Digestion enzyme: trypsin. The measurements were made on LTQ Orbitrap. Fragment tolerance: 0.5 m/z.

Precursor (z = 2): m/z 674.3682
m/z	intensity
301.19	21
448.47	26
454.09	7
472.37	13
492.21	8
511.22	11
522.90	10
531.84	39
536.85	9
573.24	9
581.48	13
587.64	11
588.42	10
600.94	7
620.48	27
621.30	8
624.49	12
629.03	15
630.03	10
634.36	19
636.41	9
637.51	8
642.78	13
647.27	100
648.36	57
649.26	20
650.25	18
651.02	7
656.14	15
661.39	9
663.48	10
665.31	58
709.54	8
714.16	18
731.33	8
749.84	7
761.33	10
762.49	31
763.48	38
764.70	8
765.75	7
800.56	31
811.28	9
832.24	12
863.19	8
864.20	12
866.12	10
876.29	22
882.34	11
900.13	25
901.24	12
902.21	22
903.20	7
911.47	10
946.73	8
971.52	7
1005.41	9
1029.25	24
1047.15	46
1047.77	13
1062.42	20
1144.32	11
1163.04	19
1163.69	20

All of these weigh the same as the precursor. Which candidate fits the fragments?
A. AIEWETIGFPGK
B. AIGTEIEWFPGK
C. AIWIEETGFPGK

B fits best.

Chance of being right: 99%
Labelled peaks:
301.19	y3
448.47	y4
634.36	y5
763.48	y6
876.29	y7
1005.41	y8
1163.69	y10
472.37	b5
454.09	b5-H2O
882.34	b8-H2O
665.31	parent-H2O²⁺